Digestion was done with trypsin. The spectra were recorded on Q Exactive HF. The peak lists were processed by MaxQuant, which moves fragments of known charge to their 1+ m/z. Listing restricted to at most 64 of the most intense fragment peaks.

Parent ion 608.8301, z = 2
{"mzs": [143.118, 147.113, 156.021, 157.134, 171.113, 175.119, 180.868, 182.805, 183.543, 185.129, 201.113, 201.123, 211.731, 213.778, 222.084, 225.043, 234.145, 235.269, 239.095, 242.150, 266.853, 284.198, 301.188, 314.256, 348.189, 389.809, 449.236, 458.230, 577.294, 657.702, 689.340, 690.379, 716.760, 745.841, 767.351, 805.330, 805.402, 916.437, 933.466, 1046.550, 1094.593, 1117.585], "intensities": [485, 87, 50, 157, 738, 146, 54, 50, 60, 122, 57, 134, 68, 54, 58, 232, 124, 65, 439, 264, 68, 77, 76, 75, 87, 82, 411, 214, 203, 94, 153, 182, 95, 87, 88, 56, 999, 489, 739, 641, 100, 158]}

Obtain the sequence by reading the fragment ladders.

Neutral mass 1215.646 Da (precursor m/z 608.8301, 2+).

y series, reading in from the C-terminus, initial value water plus a proton (19.018):
y1 147.113: +128.095 = K
y2 234.145: +87.032 = S
y3 348.189: +114.044 = N
y4 449.236: +101.047 = T
y5 577.294: +128.058 = Q
y6 690.379: +113.085 = L/I
y7 805.402: +115.023 = D
y8 933.466: +128.064 = Q
y9 1046.550: +113.084 = L/I
y10 1117.585: +71.035 = A
From: last y ion; to: whole peptide (MH+); difference: 99.07 = V

Stepping through the b ions from the N-terminus, beginning from a proton (1.007):
b2 171.113: +170.106 = a gap (could be A + V, or G + L/I, in either order)
b3 284.198: +113.085 = L/I

Match = VALQDLQTNSK, mass (calc.) = 1215.646 Da. The steps do not tell L from I, so the letters chosen there are not shown by the ladders.

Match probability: 99%
Fragment ions: 805.402 is y7, 933.466 is y8, 171.113 is b2, 1046.550 is y9, 916.437 is y8-NH3, 143.118 is a2, 449.236 is y4, 242.150 is int. LQ, 458.230 is y8-H2O^2+, 577.294 is y5, 690.379 is y6, 1117.585 is y10, 157.134 is int. AL-CO, 234.145 is y2, 185.129 is int. AL, 147.113 is y1, 348.189 is y3, 284.198 is b3